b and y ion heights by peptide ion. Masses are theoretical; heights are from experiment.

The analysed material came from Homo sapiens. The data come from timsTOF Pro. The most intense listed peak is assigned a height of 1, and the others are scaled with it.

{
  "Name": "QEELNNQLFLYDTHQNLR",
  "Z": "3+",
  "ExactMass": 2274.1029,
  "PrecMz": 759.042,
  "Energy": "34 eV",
  "masses": [258.108, 653.831, 774.402, 888.445, 944.987, 1009.508, 1046.501, 1159.585],
  "heights": [0.841, 0.726, 0.672, 0.708, 0.734, 0.876, 1.000, 0.531],
  "assignment": ["b2", "y10²⁺", "y12²⁺", "y14²⁺", "y15²⁺", "y16²⁺", "y8", "y9"]
}

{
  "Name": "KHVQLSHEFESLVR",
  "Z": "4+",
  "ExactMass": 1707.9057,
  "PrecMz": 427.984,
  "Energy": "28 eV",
  "masses": [274.187, 365.230, 387.271, 474.303, 493.288, 508.762, 603.346, 618.312, 661.828, 693.404, 750.414, 879.457],
  "heights": [0.601, 0.236, 0.298, 0.284, 0.500, 0.726, 1.000, 0.442, 0.490, 0.832, 0.284, 0.303],
  "assignment": ["y2", "b3", "y3", "y4", "b4", "y8²⁺", "y5", "b10²⁺", "b11²⁺", "b6", "y6", "y7"]
}

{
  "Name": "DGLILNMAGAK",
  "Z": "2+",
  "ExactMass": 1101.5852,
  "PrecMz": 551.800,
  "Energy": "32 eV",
  "masses": [286.140, 477.249, 591.292, 704.376, 817.460],
  "heights": [0.615, 0.721, 1.000, 0.475, 0.254],
  "assignment": ["b3", "y5", "y6", "y7", "y8"]
}

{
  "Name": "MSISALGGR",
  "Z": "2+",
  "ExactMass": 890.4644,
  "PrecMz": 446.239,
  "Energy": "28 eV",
  "masses": [402.246, 419.196, 473.283, 560.315, 660.339, 673.399, 717.360],
  "heights": [0.696, 0.157, 0.382, 1.000, 0.372, 0.890, 0.251],
  "assignment": ["y4", "b4", "y5", "y6", "b7", "y7", "b8"]
}

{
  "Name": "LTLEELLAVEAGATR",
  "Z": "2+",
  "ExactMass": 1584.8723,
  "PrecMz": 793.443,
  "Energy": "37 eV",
  "masses": [404.225, 457.266, 586.308, 604.305, 699.392, 703.373, 774.410, 887.495, 1000.579],
  "heights": [1.000, 0.656, 0.641, 0.430, 0.453, 0.375, 0.844, 0.578, 0.188],
  "assignment": ["y4", "b4", "b5", "y6", "b6", "y7", "y8", "y9", "y10"]
}

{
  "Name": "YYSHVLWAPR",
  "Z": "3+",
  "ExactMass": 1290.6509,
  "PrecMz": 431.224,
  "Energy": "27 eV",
  "masses": [343.209, 439.753, 483.269, 529.288, 551.225, 564.801, 642.372, 650.293, 741.441, 763.377, 878.500, 965.532],
  "heights": [0.776, 0.416, 0.502, 0.872, 0.356, 0.331, 1.000, 0.249, 0.808, 0.391, 0.185, 0.082],
  "assignment": ["y3", "y7²⁺", "y8²⁺", "y4", "b4", "y9²⁺", "y5", "b5", "y6", "b6", "y7", "y8"]
}

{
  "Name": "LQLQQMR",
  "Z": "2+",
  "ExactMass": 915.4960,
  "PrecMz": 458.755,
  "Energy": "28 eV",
  "masses": [355.234, 434.218, 562.277, 675.361, 803.419],
  "heights": [0.202, 0.205, 0.222, 1.000, 0.254],
  "assignment": ["b3", "y3", "y4", "y5", "y6"]
}

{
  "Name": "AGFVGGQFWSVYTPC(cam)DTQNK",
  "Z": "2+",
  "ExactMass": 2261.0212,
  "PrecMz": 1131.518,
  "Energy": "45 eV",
  "masses": [375.203, 490.262, 605.289, 617.304, 764.373, 765.320, 862.372, 950.452, 963.420, 1037.484, 1126.483, 1136.552, 1225.552, 1299.616, 1312.584, 1400.663, 1498.663],
  "heights": [0.213, 0.302, 0.228, 0.129, 0.299, 0.260, 1.000, 0.156, 0.272, 0.180, 0.228, 0.216, 0.093, 0.039, 0.293, 0.266, 0.141],
  "assignment": ["b4", "y4", "y5", "b7", "b8", "y6", "y7", "b9", "y8", "b10", "y9", "b11", "y10", "b12", "y11", "b13", "y12"]
}

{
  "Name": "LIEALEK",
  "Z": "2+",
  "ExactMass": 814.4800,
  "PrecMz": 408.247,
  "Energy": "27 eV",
  "masses": [276.155, 427.255, 460.277, 589.319, 702.403],
  "heights": [0.258, 0.487, 0.321, 0.849, 1.000],
  "assignment": ["y2", "b4", "y4", "y5", "y6"]
}

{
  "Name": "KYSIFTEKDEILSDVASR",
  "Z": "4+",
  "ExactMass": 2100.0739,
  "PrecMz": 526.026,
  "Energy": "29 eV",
  "masses": [333.188, 432.257, 492.282, 547.283, 556.785, 621.306, 634.315, 639.350, 677.848, 734.390, 740.398, 747.400, 835.420, 869.440, 1241.605, 1354.689],
  "heights": [0.412, 0.473, 0.453, 1.000, 0.890, 0.490, 0.498, 0.294, 0.690, 0.367, 0.302, 0.286, 0.253, 0.286, 0.461, 0.306],
  "assignment": ["y3", "y4", "b4", "y5", "b9²⁺", "b10²⁺", "y6", "b5", "b11²⁺", "b12²⁺", "b6", "y7", "b14²⁺", "b7", "b10", "b11"]
}